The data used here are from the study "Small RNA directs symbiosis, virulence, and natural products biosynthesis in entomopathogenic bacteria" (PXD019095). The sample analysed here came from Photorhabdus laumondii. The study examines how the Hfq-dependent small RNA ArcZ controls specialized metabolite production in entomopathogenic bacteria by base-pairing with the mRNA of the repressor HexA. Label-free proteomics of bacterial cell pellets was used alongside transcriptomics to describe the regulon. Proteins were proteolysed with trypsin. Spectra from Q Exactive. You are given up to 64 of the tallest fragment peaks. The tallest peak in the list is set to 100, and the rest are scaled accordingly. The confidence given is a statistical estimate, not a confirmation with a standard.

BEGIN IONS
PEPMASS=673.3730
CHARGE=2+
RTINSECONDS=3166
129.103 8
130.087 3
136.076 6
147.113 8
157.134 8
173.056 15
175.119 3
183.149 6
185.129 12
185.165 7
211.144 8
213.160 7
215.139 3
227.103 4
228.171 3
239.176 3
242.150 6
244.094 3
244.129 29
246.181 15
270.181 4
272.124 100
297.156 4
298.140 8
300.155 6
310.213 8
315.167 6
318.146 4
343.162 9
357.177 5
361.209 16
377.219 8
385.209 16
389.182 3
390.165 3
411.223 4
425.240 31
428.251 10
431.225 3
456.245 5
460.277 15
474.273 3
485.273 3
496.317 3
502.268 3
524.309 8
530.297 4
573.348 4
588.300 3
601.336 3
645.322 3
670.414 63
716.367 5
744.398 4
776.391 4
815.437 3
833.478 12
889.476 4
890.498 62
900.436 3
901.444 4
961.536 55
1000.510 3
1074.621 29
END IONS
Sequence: N[Deamidated]GVLAGYPIVDVK - secure
Molecular formula: C62H100N14O19; Mass error: +1.9 ppm; Explained intensity: 82%; Cleavages seen: 10 of 12; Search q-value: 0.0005; Protein match: Elongation factor G (fusA, Q7N9B2); Residues: 560-572; Species: Photorhabdus laumondii; Precursor neutral mass: 1344.731 Da
Fragment ions: 147.113 y1 | 246.181 y2 | 361.209 y3 | 460.277 y4 | 670.414 y6 | 833.478 y7 | 890.498 y8 | 961.536 y9 | 1074.621 y10 | 173.056 b2 | 272.124 b3 | 385.209 b4 | 456.245 b5 | 129.103 y1-18 | 130.087 y1-17 | 228.171 y2-18 | 244.129 a3 | 428.251 a5 | 157.134 int LA-28 | 183.149 int PI-28 | 185.129 int LA | 185.165 int VL-28 | 211.144 int PI | 213.160 int VL | 242.150 int LAG | 270.181 int GVL | 310.213 int PIV | 318.146 int GYP | 389.182 int AGYP | 425.240 int PIVD | 431.225 int GYPI | 524.309 int PIVDV | 136.076 imm. Y